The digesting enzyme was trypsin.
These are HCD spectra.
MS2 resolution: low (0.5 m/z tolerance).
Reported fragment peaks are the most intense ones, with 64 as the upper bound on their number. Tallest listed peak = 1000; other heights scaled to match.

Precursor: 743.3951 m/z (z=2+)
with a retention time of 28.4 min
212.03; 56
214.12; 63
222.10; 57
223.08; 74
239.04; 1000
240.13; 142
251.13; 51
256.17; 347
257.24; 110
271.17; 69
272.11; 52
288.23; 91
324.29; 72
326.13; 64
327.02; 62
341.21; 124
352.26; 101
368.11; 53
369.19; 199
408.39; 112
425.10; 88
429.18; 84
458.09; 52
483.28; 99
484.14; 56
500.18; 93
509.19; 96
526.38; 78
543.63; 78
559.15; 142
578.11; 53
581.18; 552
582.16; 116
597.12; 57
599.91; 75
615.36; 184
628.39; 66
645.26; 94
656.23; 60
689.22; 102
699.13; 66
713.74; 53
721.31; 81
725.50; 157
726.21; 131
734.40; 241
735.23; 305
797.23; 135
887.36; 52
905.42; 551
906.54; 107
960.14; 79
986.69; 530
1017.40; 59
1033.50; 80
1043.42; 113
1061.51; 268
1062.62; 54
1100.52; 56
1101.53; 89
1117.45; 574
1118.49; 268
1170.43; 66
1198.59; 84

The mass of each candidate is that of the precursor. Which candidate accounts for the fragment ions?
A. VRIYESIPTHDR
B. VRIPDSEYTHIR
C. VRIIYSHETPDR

B, which is VRIPDSEYTHIR. Looking at matched b and y ions, we get 6 for A, 17 for B and 8 for C.

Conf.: secure, 99%
Annotation: 239.04 [b_2-NH3]; 256.17 [b_2]; 271.17 [y_2-NH3]; 288.23 [y_2]; 341.21 [a_3]; 352.26 [b_3-NH3]; 369.19 [b_3]; 425.10 [y_3]; 509.19 [y_4-NH3]; 526.38 [y_4]; 559.15 [y_9++]; 581.18 [b_5]; 582.16 [b_5 isotope]; 689.22 [y_5]; 734.40 [precursor-H2O++]; 735.23 [precursor-NH3++]; 797.23 [b_7]; 887.36 [y_7-H2O]; 905.42 [y_7]; 906.54 [y_7 isotope]; 1033.50 [a_9]; 1043.42 [b_9-H2O]; 1061.51 [b_9]; 1062.62 [b_9 isotope]; 1100.52 [y_9-NH3]; 1117.45 [y_9]; 1118.49 [y_9 isotope]; 1170.43 [a_10]; 1198.59 [b_10]